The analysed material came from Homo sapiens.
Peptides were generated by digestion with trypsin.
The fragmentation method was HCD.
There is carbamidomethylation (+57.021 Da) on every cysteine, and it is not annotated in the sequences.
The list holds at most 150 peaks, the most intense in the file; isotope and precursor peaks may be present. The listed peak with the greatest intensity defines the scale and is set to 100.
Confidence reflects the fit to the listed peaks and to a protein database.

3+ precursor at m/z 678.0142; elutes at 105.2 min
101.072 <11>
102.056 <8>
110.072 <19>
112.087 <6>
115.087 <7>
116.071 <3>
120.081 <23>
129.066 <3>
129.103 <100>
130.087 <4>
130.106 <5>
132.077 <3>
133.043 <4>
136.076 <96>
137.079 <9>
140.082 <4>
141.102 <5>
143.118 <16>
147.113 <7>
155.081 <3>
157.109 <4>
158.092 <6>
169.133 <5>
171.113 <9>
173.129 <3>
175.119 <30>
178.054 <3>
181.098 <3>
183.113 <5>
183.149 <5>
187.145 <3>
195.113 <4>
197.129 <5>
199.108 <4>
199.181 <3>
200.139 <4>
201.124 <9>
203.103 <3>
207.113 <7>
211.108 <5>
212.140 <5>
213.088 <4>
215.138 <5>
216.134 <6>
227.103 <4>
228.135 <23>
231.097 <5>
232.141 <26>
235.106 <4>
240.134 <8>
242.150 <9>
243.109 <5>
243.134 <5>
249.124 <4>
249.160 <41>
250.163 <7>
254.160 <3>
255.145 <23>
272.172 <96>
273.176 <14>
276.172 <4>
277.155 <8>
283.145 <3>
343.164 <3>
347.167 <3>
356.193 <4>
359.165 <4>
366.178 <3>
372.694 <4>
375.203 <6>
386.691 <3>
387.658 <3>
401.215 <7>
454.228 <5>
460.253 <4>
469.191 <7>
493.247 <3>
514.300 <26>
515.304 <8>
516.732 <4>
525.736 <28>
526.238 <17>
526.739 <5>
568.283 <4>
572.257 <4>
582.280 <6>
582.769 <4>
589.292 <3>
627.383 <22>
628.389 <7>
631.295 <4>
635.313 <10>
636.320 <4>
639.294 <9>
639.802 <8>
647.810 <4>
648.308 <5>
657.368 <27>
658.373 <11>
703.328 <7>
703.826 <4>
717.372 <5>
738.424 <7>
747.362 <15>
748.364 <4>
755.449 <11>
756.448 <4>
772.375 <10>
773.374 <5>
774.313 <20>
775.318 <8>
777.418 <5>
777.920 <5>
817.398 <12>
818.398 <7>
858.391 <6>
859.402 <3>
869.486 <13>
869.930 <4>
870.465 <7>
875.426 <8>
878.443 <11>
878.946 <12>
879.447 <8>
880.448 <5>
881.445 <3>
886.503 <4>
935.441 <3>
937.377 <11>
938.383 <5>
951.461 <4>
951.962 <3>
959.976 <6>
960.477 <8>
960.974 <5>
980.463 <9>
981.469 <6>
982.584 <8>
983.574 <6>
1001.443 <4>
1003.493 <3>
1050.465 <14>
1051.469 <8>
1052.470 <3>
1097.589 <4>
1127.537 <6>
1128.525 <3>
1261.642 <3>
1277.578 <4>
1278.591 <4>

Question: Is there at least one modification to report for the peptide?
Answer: None to report.

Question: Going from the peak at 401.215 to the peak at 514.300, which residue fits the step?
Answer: Gap: 113.085 | Match: leucine or isoleucine (L/I) | Residue mass: 113.084

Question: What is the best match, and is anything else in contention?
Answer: LYSDRHYDLNQLLEPR
Confidence in the match: firm

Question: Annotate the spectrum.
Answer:
- 175.119: y1
- 272.172: y2
- 401.215: y3
- 514.300: y4
- 627.383: y5
- 755.449: y6
- 869.486: y7
- 1097.589: y9
- 777.418: y12 2+
- 878.443: y14 2+
- 959.976: y15 2+
- 277.155: b2
- 635.313: b5
- 772.375: b6
- 386.691: b6 2+
- 935.441: b7
- 1050.465: b8
- 525.736: b8 2+
- 582.280: b9 2+
- 639.294: b10 2+
- 703.328: b11 2+
- 157.109: y1-H2O
- 158.092: y1-NH3
- 254.160: y2-H2O
- 255.145: y2-NH3
- 869.930: y14-NH3 2+
- 951.461: y15-NH3 2+
- 516.732: b8-H2O 2+
- 249.160: a2
- 199.108: internal EP-CO
- 200.139: internal LN-CO
- 215.138: internal LE-CO
- 227.103: internal EP
- 228.135: internal LN
- 242.150: internal QL
- 243.109: internal NQ
- 243.134: internal LE
- 343.164: internal DLN
- 356.193: internal LNQ
- 359.165: internal SDR
- 572.257: internal DRHY
- 101.072: imm Q
- 102.056: imm E
- 110.072: imm H
- 112.087: imm R-NH3
- 136.076: imm Y
- 137.079: imm Y iso1
- 250.163: a2 iso1
- 273.176: y2 iso1
- 515.304: y4 iso1
- 526.238: b8 2+ iso1
- 526.739: b8 2+ iso2
- 628.389: y5 iso1
- 636.320: b5 iso1
- 703.826: b11 2+ iso1
- 756.448: y6 iso1
- 773.374: b6 iso1
- 777.920: y12 2+ iso1
- 878.946: y14 2+ iso1
- 879.447: y14 2+ iso2
- 951.962: y15-NH3 2+ iso1
- 960.477: y15 2+ iso1
- 960.974: y15 2+ iso2
- 1051.469: b8 iso1
- 1052.470: b8 iso2

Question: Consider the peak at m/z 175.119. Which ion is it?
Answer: Peak at m/z 175.119, assigned y1: the last residue (R), charge 1+.